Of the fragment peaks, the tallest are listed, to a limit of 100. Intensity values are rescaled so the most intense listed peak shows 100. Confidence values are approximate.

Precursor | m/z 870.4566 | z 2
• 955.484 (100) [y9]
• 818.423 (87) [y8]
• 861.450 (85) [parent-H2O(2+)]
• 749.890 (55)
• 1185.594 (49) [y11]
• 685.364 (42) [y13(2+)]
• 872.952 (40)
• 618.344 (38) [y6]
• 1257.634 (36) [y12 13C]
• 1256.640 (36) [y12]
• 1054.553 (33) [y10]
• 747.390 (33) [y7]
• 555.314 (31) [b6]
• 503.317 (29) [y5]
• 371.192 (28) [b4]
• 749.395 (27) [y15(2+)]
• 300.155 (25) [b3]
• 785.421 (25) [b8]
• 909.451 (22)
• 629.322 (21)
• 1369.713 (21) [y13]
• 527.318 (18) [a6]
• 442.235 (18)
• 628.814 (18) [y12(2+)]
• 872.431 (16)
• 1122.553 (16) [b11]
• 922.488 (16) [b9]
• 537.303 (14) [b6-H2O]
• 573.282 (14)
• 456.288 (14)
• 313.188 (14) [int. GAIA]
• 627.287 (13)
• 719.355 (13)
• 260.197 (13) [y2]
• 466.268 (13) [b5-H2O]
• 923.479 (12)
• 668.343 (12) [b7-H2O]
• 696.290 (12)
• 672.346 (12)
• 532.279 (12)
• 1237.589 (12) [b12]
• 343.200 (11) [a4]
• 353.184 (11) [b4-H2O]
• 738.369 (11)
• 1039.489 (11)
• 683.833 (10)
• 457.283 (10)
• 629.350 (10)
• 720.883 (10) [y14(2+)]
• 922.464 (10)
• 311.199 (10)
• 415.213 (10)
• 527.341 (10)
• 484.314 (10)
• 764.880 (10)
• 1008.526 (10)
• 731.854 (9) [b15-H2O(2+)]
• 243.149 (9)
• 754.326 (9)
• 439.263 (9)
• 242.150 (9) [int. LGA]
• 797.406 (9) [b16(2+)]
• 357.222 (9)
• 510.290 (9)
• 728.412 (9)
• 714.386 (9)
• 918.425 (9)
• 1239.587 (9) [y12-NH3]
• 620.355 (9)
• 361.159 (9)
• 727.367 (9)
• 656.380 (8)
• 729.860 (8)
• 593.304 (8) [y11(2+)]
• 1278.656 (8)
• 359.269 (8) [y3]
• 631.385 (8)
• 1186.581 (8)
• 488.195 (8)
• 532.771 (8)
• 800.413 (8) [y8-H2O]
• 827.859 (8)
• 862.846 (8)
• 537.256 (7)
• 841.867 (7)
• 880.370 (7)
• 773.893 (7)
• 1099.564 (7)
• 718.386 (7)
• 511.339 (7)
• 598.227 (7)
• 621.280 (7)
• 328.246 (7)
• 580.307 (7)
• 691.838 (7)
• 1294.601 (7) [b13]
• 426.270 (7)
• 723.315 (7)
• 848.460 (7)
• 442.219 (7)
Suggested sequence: ELGAIAMVHAEN[Deamidated]GSVIK
Estimated confidence: very high
Theoretical neutral mass: 1738.8924 Da | Precursor error: +3.6 ppm | Matched intensity: 59% | Cleavages seen: 15 of 16 | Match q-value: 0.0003 | Neutral mass: 1738.899 Da

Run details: Species: Adineta vaga. The sample: material: whole animal soluble protein extract. The proteins were cleaved with trypsin. The instrument used was timsTOF Pro.